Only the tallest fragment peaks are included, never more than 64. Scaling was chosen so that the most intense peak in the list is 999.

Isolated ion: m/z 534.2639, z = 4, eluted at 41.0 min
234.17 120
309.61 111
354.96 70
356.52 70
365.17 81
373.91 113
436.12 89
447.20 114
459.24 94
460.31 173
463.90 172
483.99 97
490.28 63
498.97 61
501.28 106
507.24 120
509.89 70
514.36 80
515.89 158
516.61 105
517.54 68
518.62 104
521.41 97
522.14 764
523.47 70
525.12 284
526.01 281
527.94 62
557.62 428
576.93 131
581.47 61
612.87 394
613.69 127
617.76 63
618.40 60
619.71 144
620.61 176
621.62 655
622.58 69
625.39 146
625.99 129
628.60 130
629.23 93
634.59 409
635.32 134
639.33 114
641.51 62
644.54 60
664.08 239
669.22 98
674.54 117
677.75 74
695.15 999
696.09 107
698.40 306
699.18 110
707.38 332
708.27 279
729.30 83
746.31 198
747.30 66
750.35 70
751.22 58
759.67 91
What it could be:
  LM[Oxidation]DNQQFQFGHALKPESK - near certain, 99%
Precursor error: -2.3 ppm | Cleavages seen: 8 of 17 | Neutral mass: 2133.026 Da
Marked peaks:
234.17: y2
460.31: y4
483.99: y9^2+
557.62: y10^2+
621.62: y11^2+
695.15: y12^2+
490.28: b4
618.40: b5
746.31: b6
634.59: b16^3+
729.30: b6-NH3
747.30: b6 isotope

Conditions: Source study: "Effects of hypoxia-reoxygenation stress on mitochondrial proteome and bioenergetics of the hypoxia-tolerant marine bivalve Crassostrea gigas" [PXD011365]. Species of origin: Magallana gigas. Digestion protease: trypsin. Fragmentation technique: CID. Fragment masses are of low resolution, good to about 0.5 m/z.